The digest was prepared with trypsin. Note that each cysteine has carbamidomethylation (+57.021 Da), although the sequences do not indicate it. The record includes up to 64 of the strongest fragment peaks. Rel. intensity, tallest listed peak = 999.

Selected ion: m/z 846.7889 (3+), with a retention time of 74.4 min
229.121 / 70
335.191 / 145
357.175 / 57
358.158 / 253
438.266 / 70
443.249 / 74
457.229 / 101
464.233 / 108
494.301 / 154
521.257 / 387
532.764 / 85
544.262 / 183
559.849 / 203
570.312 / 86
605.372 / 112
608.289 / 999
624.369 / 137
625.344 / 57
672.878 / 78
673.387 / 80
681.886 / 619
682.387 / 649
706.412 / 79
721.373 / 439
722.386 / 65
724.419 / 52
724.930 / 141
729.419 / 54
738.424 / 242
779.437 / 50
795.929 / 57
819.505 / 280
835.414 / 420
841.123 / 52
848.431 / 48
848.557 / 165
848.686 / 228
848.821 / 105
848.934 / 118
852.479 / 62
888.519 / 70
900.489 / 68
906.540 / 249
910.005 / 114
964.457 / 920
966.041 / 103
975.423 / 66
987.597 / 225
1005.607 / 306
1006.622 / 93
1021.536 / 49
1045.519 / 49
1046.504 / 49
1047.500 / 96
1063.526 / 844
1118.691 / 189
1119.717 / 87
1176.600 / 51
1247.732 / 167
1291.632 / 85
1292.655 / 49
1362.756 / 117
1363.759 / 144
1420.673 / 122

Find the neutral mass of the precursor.
It comes to 2537.345 Da, via (m/z − 1.00728) × 3.

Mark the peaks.
335.191 → y3 +STK
464.233 → y4 +E
521.257 → y5 +G
608.289 → y6 +S
721.373 → y7 +I
835.414 → y8 +N
964.457 → y9 +E
1063.526 → y10 +V
1176.600 → y11 +I
1291.632 → y12 +D
1420.673 → y13 +E
605.372 → b5
819.505 → b7 +TL
906.540 → b8 +S
1005.607 → b9 +V
1118.691 → b10 +L
559.849 → b10²⁺
1247.732 → b11 +E
624.369 → b11²⁺
1362.756 → b12 +D
681.886 → b12²⁺
738.424 → b13²⁺ +I
852.479 → b15²⁺ +VE
966.041 → b17²⁺ +NI
1045.519 → y10-H2O
1046.504 → y10-NH3
888.519 → b8-H2O
987.597 → b9-H2O
494.301 → b9-H2O²⁺
672.878 → b12-H2O²⁺
729.419 → b13-H2O²⁺
779.437 → b14-NH3²⁺
900.489 → b16-H2O²⁺
841.123 → p-NH3³⁺
357.175 → int ENI
358.158 → int LED
457.229 → int VLED
682.387 → b12²⁺ isotope
1363.759 → b12 isotope

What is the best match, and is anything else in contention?
LIIHQTLSVLEDIVENISGESTK (99%)